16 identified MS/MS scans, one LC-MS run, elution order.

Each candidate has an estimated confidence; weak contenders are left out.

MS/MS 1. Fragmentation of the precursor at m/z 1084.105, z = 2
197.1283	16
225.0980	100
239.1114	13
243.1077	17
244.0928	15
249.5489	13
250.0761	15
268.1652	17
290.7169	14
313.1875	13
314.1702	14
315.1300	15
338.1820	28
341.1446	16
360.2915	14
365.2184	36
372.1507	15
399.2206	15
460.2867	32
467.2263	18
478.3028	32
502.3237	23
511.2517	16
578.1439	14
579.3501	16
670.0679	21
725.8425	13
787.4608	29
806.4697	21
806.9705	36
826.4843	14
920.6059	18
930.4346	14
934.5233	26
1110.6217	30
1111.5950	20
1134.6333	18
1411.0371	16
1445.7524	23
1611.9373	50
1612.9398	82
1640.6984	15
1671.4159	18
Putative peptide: LGANEAPPAVITVFLGDLLEK
Confidence: probable
Next best: none
Elemental formula: C100H163N23O30; Share of listed intensity explained: 48%; Backbone bonds with an ion: 5 of 20; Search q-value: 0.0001; Protein match: Glutamine synthetase (glnA, Q8KCK4); Position in protein: 386-406
Identified fragments: 243.11 = GAN internal; 268.17 = PAV internal; 315.13 = ANE internal; 338.18 = b4-H2O; 365.22 = PPAV internal; 372.15 = GANE internal; 467.23 = b5-H2O; 478.30 = PPAVI internal; 502.32 = y4; 579.35 = PPAVIT internal; 787.46 = y7; 806.47 = y15 2+; 806.97 = y15 2+ iso1; 934.52 = y8; 1134.63 = b12; 1611.94 = y15; 1612.94 = y15 iso1

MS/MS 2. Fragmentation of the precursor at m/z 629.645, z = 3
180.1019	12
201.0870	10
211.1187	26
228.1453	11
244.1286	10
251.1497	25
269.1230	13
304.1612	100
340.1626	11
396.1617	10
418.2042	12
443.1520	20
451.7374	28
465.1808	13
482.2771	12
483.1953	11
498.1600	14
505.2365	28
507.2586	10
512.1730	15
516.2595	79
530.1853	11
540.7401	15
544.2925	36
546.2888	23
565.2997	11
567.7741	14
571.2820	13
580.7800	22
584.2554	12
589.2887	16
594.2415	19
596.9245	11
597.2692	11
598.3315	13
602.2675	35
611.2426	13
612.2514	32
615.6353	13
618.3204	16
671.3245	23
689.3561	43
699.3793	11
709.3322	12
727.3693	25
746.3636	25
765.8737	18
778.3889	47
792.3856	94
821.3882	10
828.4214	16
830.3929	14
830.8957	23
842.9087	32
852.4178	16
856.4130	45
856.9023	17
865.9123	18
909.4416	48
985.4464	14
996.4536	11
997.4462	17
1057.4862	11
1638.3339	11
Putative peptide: AREIQEEERAELEER
Confidence: secure
Next best: none
Elemental formula: C76H127N25O31; Share of listed intensity explained: 49%; Backbone bonds with an ion: 11 of 14; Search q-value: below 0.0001; Protein match: DNA-directed RNA polymerase subunit omega (CT0248, Q8KFS4); Position in protein: 29-43
Identified fragments: 201.09 = AE internal; 211.12 = b2-NH3; 228.15 = b2; 304.16 = y2; 340.16 = b3-NH3; 451.74 = y7 2+; 507.26 = y8-H2O 2+; 516.26 = y8 2+; 546.29 = y4; 571.28 = b9 2+; 580.78 = y9 2+; 598.33 = b5; 671.32 = b11 2+; 699.38 = a6; 709.33 = y11 2+; 727.37 = b6; 746.36 = y6; 765.87 = y12 2+; 792.39 = b13 2+; 821.39 = y13-H2O 2+; 828.42 = a7; 830.39 = y13 2+; 830.90 = y13 2+ iso1; 856.41 = b7; 856.90 = b14 2+; 985.45 = b8

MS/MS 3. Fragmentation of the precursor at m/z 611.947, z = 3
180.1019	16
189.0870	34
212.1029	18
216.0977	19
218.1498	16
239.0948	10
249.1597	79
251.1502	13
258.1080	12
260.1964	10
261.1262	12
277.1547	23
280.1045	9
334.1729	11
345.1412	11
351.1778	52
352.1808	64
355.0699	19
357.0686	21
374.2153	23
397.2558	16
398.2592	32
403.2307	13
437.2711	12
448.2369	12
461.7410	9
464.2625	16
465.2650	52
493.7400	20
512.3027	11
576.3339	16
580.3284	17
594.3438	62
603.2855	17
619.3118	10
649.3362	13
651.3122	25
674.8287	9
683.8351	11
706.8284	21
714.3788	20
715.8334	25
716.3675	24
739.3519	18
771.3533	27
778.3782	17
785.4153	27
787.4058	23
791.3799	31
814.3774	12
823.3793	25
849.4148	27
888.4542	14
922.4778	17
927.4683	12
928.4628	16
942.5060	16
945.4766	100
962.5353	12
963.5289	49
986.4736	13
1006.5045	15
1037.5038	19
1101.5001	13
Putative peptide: TSSQESLDHAELM[+15.9949]VDR
Confidence: secure
Next best: none
Elemental formula: C73H120N22O31S; Share of listed intensity explained: 30%; Backbone bonds with an ion: 8 of 15; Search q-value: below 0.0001; Protein match: NH(3)-dependent NAD(+) synthetase (nadE, Q8KEX2); Position in protein: 68-83
Identified fragments: 189.09 = b2; 258.11 = b3-H2O; 461.74 = y8-CH4SO 2+; 493.74 = y8 2+; 619.31 = y11-CH4SO 2+; 649.34 = y5; 651.31 = y11 2+; 683.84 = y12-CH4SO 2+; 706.83 = y12-H2O 2+; 714.38 = y6-CH4SO; 715.83 = y12 2+; 771.35 = y13-NH3 2+; 778.38 = y6; 785.42 = y7-CH4SO; 791.38 = y14-CH4SO 2+; 814.38 = y14-H2O 2+; 823.38 = y14 2+; 849.41 = y7; 922.48 = y8-CH4SO; 986.47 = y8; 1037.50 = y9-CH4SO; 1101.50 = y9

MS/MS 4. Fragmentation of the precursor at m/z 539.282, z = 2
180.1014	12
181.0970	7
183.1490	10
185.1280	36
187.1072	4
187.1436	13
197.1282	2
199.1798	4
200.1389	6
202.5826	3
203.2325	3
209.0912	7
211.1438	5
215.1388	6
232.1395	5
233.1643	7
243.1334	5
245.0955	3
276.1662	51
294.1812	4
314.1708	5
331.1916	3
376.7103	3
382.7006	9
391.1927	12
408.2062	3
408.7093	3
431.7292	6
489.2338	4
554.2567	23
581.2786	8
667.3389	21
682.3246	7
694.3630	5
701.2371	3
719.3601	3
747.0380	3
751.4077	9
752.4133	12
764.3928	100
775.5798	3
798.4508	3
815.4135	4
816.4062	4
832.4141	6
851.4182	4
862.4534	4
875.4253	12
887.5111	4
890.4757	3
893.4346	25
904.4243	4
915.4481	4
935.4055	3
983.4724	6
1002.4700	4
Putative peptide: AIEPLYDTR
Confidence: secure
Next best: none
Elemental formula: C48H76N12O16; Share of listed intensity explained: 61%; Backbone bonds with an ion: 6 of 8; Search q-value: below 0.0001; Protein match: Polysulfide reductase, subunit A, putative (CT0496, Q8KF36); Position in protein: 630-638
Identified fragments: 183.15 = PL-CO internal; 185.13 = b2; 211.14 = PL internal; 215.14 = IE-CO internal; 243.13 = IE internal; 276.17 = y2; 314.17 = b3; 382.70 = y6 2+; 391.19 = y3; 489.23 = PLYD internal; 554.26 = y4; 667.34 = y5; 764.39 = y6; 875.43 = y7-H2O; 893.43 = y7

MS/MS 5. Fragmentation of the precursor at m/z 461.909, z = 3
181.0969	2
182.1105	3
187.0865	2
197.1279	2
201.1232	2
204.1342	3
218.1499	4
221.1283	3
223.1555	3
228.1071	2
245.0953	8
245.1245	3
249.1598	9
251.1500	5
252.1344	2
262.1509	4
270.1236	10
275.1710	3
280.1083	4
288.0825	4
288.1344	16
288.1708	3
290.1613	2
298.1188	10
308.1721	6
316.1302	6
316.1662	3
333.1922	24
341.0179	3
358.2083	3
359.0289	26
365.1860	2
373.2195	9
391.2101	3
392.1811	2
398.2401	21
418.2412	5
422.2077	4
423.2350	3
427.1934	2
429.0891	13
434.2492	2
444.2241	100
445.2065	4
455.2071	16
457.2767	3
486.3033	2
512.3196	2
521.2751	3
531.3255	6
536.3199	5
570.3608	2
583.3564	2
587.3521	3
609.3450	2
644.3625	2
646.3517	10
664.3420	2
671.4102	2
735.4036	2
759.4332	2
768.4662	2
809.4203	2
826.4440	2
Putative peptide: HLGM[+15.9949]PPTLVM[+15.9949]AGK
Confidence: probable
Next best: none
Elemental formula: C60H102N16O17S2; Share of listed intensity explained: 16%; Backbone bonds with an ion: 8 of 12; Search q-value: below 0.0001; Protein match: Sulfide dehydrogenase, flavoprotein subunit, putative (CT1025, Q8KDM1); Position in protein: 393-405
Identified fragments: 204.13 = y2; 223.16 = a2; 228.11 = b4 2+; 251.15 = b2; 275.17 = y3; 290.16 = b3-H2O; 308.17 = b3; 358.21 = y4-CH4SO; 391.21 = b4-CH4SO; 422.21 = y4; 455.21 = b4; 457.28 = y5-CH4SO; 521.28 = y5; 570.36 = y6-CH4SO; 671.41 = y7-CH4SO; 735.40 = y7; 768.47 = y8-CH4SO

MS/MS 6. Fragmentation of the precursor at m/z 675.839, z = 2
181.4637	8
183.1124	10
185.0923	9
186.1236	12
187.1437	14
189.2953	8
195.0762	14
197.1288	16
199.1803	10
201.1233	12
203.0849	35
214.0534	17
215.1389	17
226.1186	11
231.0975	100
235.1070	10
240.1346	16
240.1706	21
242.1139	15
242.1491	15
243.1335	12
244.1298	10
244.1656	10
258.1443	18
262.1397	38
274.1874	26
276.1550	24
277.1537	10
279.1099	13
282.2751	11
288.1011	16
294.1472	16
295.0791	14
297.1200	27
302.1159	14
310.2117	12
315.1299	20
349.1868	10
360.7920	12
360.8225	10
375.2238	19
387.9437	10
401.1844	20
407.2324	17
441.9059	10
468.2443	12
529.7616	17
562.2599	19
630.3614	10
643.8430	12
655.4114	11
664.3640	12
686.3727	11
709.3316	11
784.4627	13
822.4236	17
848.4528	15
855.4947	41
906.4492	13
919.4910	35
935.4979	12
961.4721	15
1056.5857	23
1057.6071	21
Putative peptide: M[+15.9949]M[+15.9949]PIAADITLDK
Confidence: probable
Next best: none
Elemental formula: C57H99N13O20S2; Share of listed intensity explained: 11%; Backbone bonds with an ion: 3 of 11; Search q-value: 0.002; Protein match: Probable dual-specificity RNA methyltransferase RlmN (rlmN, Q8KD71); Position in protein: 258-269
Identified fragments: 244.13 = y2-H2O; 262.14 = y2; 295.08 = b2; 375.22 = y3; 686.37 = y6-H2O; 1056.59 = y10

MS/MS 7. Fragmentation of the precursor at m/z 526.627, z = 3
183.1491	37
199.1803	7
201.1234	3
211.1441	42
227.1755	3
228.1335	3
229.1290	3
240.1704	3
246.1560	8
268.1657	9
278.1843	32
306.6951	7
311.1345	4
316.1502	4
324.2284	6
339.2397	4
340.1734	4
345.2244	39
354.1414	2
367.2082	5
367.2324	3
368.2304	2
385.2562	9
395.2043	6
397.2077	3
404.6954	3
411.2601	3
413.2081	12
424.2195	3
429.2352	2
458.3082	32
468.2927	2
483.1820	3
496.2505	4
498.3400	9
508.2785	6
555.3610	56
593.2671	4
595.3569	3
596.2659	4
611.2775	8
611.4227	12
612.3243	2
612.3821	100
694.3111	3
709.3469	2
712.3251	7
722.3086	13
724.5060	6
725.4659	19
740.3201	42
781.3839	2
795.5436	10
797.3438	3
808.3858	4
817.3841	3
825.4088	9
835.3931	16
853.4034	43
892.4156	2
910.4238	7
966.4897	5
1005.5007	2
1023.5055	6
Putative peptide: GSLHTDELLGPIVAR
Confidence: secure
Next best: none
Elemental formula: C69H116N20O22; Share of listed intensity explained: 80%; Backbone bonds with an ion: 10 of 14; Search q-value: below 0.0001; Protein match: Phosphate acetyl/butyryltransferase family protein (CT1085, Q8KDG5); Position in protein: 122-136
Identified fragments: 183.15 = PI-CO internal; 199.18 = LL-CO internal; 201.12 = SL internal; 211.14 = PI internal; 227.18 = LL internal; 229.13 = y2-NH3; 246.16 = y2; 268.17 = LGP internal; 278.18 = y5 2+; 306.70 = y6 2+; 345.22 = y3; 354.14 = HTD internal; 367.21 = a4; 367.23 = GPIV internal; 395.20 = b4; 458.31 = y4; 483.18 = HTDE internal; 496.25 = b5; 555.36 = y5; 593.27 = b6-H2O; 595.36 = y6-NH3; 611.28 = b6; 612.38 = y6; 712.33 = a7; 722.31 = b7-H2O; 725.47 = y7; 740.32 = b7; 825.41 = a8; 835.39 = b8-H2O; 853.40 = b8; 966.49 = b9; 1005.50 = b10-H2O; 1023.51 = b10

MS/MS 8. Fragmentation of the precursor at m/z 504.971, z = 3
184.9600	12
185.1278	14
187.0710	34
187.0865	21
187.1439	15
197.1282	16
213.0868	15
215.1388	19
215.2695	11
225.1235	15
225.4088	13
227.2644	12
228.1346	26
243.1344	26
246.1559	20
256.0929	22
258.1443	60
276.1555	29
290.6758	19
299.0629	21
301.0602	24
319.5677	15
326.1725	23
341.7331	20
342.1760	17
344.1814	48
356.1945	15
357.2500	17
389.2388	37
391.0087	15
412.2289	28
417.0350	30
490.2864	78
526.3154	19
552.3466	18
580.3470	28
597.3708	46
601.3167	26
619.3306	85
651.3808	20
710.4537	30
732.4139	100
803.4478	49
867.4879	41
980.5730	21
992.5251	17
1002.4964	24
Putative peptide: LKQLNLAIETLEK
Confidence: secure
Next best: none
Elemental formula: C68H121N17O21; Share of listed intensity explained: 61%; Backbone bonds with an ion: 7 of 12; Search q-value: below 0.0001; Protein match: Protein RecA (recA, O52393); Position in protein: 19-31
Identified fragments: 185.13 = LA internal; 187.14 = TL-CO internal; 197.13 = TL-H2O internal; 215.14 = TL internal; 225.12 = IE-H2O internal; 228.13 = LN internal; 243.13 = IE internal; 258.14 = y2-H2O; 276.16 = y2; 290.68 = b5-NH3 2+; 326.17 = IET-H2O internal; 344.18 = IET internal; 356.19 = QLN internal; 389.24 = y3; 490.29 = y4; 580.35 = b5-NH3; 597.37 = b5; 601.32 = y5-H2O; 619.33 = y5; 710.45 = b6; 732.41 = y6; 803.45 = y7

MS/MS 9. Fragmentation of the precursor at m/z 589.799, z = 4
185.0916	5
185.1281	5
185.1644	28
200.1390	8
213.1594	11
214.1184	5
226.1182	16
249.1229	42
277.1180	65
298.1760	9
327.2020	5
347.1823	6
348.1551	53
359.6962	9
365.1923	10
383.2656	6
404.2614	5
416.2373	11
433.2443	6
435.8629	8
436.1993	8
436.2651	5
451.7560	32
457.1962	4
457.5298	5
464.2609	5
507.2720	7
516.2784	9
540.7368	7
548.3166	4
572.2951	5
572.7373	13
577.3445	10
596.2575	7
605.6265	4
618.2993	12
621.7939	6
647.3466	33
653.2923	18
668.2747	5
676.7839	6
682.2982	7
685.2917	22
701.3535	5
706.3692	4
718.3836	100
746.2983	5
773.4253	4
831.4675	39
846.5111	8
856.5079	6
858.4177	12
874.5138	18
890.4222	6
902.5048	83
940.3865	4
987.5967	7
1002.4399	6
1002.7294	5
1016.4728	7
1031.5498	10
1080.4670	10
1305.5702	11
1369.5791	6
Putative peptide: IVNIHPSLLPQFGGHGM[+15.9949]YGM[+15.9949]R
Confidence: probable
Next best: none
Elemental formula: C105H162N30O28S2; Share of listed intensity explained: 24%; Backbone bonds with an ion: 7 of 20; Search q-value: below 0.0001; Protein match: Phosphoribosylglycinamide formyltransferase (purN, Q8KFK7); Position in protein: 109-129
Identified fragments: 185.16 = a2; 213.16 = b2; 327.20 = b3; 457.20 = y12 3+; 457.53 = y12 3+ iso1; 540.74 = y10-CH4SO 2+; 572.74 = y10 2+; 577.34 = b5; 653.29 = y12-CH4SO 2+; 676.78 = y12-NH3 2+; 682.30 = y6-CH4SO; 685.29 = y12 2+; 746.30 = y6; 856.51 = b8-H2O; 858.42 = y16-CH4SO 2+; 874.51 = b8; 890.42 = y16 2+; 987.60 = b9; 1080.47 = y10-CH4SO; 1305.57 = y12-CH4SO; 1369.58 = y12

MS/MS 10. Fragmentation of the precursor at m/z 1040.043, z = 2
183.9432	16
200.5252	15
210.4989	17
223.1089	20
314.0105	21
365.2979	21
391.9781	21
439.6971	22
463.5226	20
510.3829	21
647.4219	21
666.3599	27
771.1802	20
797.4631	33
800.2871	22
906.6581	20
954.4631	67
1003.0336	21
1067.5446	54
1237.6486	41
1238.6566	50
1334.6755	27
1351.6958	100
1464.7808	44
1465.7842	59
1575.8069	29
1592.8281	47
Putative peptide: GTQSLQLNGLLSNSVSGTFR
Confidence: probable
Next best: none
Elemental formula: C88H147N27O31; Share of listed intensity explained: 64%; Backbone bonds with an ion: 7 of 19; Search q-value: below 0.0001; Protein match: Translocation and assembly module TamB C-terminal domain-containing protein (CT0208, Q8KFW2); Position in protein: 815-834
Identified fragments: 666.36 = y6; 954.46 = y9; 1003.03 = y19-NH3 2+; 1067.54 = y10; 1237.65 = y12; 1238.66 = y12 iso1; 1334.68 = y13-NH3; 1351.70 = y13; 1464.78 = y14; 1465.78 = y14 iso1; 1575.81 = y15-NH3; 1592.83 = y15

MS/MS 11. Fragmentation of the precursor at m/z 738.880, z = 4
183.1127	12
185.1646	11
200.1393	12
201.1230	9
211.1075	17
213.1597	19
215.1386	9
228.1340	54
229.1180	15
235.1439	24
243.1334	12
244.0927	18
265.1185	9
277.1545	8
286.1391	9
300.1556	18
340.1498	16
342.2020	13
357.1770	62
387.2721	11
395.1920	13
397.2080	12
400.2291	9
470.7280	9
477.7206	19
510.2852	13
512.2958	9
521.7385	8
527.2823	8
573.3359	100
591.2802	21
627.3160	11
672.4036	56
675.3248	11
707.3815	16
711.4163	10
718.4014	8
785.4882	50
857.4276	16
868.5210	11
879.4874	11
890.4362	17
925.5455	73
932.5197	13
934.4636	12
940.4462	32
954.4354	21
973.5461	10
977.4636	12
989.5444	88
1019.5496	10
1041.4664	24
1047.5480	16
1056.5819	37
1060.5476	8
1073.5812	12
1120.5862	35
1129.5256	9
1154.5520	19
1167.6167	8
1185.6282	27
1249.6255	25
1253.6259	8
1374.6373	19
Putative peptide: VYTTRPDTLFGATYLVISPEHPM[+15.9949]AEK
Confidence: probable
Next best: none
Elemental formula: C134H206N32O41S; Share of listed intensity explained: 18%; Backbone bonds with an ion: 8 of 25; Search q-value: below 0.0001; Protein match: Leucine--tRNA ligase (leuS, Q8KBY2); Position in protein: 241-266
Identified fragments: 235.14 = a2; 477.72 = y8 2+; 527.28 = y5-CH4SO; 591.28 = y5; 627.32 = y11 2+; 890.44 = y8-CH4SO; 934.46 = b8; 954.44 = y8; 977.46 = y9-CH4SO; 1019.55 = a9; 1041.47 = y9; 1047.55 = b9; 1060.55 = y19 2+; 1154.55 = y10; 1253.63 = y11
Likely co-fragmented peptide: LNEMGM[+15.9949]LVGEIVR, charge 2, m/z 738.88; its peaks: 228.13 = b2; 357.18 = b3; 387.27 = y3; 573.34 = y5; 672.40 = y6; 785.49 = y7; 932.52 = y8; 989.54 = y9; 1120.59 = y10; 1249.63 = y11

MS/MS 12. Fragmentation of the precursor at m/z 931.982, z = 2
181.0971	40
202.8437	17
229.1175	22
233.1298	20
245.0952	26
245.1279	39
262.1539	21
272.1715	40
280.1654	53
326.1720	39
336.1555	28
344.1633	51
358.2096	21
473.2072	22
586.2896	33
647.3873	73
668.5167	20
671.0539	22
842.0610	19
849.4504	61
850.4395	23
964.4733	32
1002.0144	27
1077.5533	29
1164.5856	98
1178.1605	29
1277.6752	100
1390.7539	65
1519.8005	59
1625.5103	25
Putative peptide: M[+15.9949]PVEILSIDSDVLYPR
Confidence: secure
Next best: none
Elemental formula: C83H135N19O27S; Share of listed intensity explained: 73%; Backbone bonds with an ion: 10 of 15; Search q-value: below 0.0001; Protein match: Homoserine O-acetyltransferase (metXA, Q8KES7); Position in protein: 292-307
Identified fragments: 181.10 = b2-CH4SO; 229.12 = VE internal; 245.10 = b2; 272.17 = y2; 280.17 = b3-CH4SO; 326.17 = PVE internal; 344.16 = b3; 473.21 = b4; 586.29 = b5; 647.39 = y5; 849.45 = y7; 964.47 = y8; 1077.55 = y9; 1164.59 = y10; 1277.68 = y11; 1390.75 = y12; 1519.80 = y13

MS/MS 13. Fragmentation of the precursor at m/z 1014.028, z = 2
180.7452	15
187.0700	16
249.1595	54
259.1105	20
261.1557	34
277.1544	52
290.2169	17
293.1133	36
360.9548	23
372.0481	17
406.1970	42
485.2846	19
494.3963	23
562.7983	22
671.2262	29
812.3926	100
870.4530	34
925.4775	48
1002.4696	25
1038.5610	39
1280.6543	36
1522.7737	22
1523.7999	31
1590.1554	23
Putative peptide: LYEVLENQIIPTFYER
Confidence: probable
Next best: none
Elemental formula: C95H143N21O28; Share of listed intensity explained: 52%; Backbone bonds with an ion: 6 of 15; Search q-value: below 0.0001; Protein match: Glycogen phosphorylase family protein (CT1596, Q8KC30); Position in protein: 648-663
Identified fragments: 249.16 = a2; 277.15 = b2; 293.11 = YE internal; 406.20 = b3; 812.39 = y6; 925.48 = y7; 1038.56 = y8; 1280.65 = y10

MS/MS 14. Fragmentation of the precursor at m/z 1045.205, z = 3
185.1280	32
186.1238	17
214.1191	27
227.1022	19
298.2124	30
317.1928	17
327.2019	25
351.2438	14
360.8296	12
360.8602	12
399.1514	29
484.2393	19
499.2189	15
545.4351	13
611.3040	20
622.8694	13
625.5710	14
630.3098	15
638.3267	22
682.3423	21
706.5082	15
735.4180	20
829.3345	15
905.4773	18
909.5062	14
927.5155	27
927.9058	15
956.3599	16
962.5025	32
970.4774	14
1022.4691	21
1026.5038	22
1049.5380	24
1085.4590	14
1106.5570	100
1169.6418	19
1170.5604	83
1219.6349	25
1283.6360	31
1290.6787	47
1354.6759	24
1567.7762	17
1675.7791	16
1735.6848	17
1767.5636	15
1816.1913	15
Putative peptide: ALIISGTGDVIEPEDGIVAIGSGSM[+15.9949]YALAAAR
Confidence: probable
Next best: none
Elemental formula: C136H225N35O47S; Share of listed intensity explained: 64%; Backbone bonds with an ion: 11 of 31; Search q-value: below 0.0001; Protein match: ATP-dependent protease subunit HslV (hslV, Q8KD62); Position in protein: 113-144
Identified fragments: 185.13 = b2; 214.12 = AAA internal; 298.21 = b3; 317.19 = y3; 327.20 = ALAA internal; 399.15 = PEDG internal; 611.30 = PEDGIV internal; 735.42 = y7; 905.48 = y9-CH4SO; 909.51 = b10-H2O; 927.52 = b10; 962.50 = y10-CH4SO; 1026.50 = y10; 1049.54 = y11-CH4SO; 1106.56 = y12-CH4SO; 1169.64 = b12; 1170.56 = y12; 1219.63 = y13-CH4SO; 1283.64 = y13; 1290.68 = y14-CH4SO; 1354.68 = y14; 1567.78 = b16

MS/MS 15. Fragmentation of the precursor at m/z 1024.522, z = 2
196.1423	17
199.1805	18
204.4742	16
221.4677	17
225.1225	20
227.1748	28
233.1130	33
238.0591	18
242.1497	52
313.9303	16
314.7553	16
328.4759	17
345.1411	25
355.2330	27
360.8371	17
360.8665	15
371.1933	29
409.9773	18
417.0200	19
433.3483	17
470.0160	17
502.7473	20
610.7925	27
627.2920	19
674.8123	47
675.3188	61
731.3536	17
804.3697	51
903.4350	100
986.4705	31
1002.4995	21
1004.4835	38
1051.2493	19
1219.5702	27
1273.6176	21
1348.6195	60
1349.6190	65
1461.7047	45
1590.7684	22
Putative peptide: YLNFHEVTSQELQLLVD
Confidence: secure
Next best: none
Elemental formula: C93H142N22O30; Share of listed intensity explained: 68%; Backbone bonds with an ion: 8 of 16; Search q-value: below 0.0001; Protein match: Aconitate hydratase B (acn, Q8KEY9); Position in protein: 838-854
Identified fragments: 199.18 = LL-CO internal; 227.17 = LL internal; 233.11 = y2; 242.15 = LQ internal; 345.14 = SQE internal; 355.23 = LQL internal; 371.19 = QEL internal; 502.75 = b8 2+; 674.81 = b11 2+; 675.32 = b5; 731.35 = b12 2+; 804.37 = b6; 903.44 = b7; 986.47 = b8-H2O; 1004.48 = b8; 1219.57 = b10; 1348.62 = b11; 1349.62 = b11 iso1; 1461.70 = b12

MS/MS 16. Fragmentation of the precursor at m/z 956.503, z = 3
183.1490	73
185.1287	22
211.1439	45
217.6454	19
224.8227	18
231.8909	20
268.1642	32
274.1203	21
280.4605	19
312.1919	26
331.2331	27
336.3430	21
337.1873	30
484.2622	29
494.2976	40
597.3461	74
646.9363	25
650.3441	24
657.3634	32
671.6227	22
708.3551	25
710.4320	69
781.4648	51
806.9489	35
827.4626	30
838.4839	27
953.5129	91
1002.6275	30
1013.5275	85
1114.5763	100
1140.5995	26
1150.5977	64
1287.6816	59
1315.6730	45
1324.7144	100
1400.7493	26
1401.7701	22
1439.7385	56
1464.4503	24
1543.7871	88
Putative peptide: GRGNVLLAGDAGSFIDPLTGEGIYYALK
Confidence: secure
Next best: none
Elemental formula: C130H203N33O40; Share of listed intensity explained: 74%; Backbone bonds with an ion: 15 of 27; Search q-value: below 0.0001; Protein match: Geranylgeranyl hydrogenase BchP, putative (CT1232, Q8KD24); Position in protein: 280-307
Identified fragments: 183.15 = PL-CO internal; 185.13 = LA internal; 211.14 = PL internal; 312.19 = PLT internal; 331.23 = y3; 484.26 = b5; 494.30 = y4; 597.35 = b6; 657.36 = y5; 710.43 = b7; 781.46 = b8; 827.46 = y7; 838.48 = b9; 953.51 = b10; 1013.53 = y9; 1114.58 = y10; 1150.60 = b13-H2O; 1287.68 = a14; 1315.67 = b14; 1324.71 = y12; 1439.74 = y13; 1543.79 = b16

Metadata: The sample was obtained from Chlorobaculum tepidum TLS. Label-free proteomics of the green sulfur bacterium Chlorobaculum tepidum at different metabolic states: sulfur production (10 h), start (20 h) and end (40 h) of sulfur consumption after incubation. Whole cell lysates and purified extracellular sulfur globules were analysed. Sample conditions: material: whole cell lysate; time: 40 hours post incubation. The peptides result from digestion with trypsin. Peptide fragmentation: HCD.